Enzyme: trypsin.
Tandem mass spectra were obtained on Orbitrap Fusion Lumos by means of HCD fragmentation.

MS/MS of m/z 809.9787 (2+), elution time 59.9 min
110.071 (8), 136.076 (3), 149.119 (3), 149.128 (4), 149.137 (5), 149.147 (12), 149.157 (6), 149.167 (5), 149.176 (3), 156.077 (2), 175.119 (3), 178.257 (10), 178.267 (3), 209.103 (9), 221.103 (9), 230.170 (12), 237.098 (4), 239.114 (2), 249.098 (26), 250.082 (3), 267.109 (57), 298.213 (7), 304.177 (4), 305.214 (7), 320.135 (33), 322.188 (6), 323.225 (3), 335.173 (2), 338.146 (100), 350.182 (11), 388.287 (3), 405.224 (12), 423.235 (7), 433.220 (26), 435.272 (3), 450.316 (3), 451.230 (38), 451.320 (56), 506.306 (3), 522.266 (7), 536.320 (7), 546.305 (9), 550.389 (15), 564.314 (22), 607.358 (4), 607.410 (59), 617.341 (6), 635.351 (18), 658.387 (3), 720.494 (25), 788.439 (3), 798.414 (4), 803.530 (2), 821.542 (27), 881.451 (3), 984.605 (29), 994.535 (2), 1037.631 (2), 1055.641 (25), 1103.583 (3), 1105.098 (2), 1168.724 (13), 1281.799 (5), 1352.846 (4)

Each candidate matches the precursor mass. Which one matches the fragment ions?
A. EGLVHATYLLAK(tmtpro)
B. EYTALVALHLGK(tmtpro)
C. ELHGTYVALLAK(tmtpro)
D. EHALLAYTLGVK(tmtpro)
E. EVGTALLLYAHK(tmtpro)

D

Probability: 0.99
Matched peaks: {"110.071": "Imm-H", "136.076": "Imm-Y", "209.103": "HA internal", "239.114": "a2+", "249.098": "b2-H2O+", "267.109": "b2+", "298.213": "ALL internal", "305.214": "cleaved tag", "320.135": "b3-H2O+", "322.188": "HAL internal", "338.146": "b3+", "423.235": "a4+", "433.220": "b4-H2O+", "435.272": "HALL internal", "451.230": "b4+", "451.320": "y1+", "536.320": "a5+", "546.305": "b5-H2O+", "550.389": "y2+", "564.314": "b5+", "607.358": "a6+", "607.410": "y3+", "617.341": "b6-H2O+", "635.351": "b6+", "720.494": "y4+", "798.414": "b7+", "803.530": "y5-H2O+", "821.542": "y5+", "881.451": "b8-H2O+", "984.605": "y6+", "994.535": "b9-H2O+", "1037.631": "y7-H2O+", "1055.641": "y7+", "1168.724": "y8+", "1281.799": "y9+", "1352.846": "y10+"}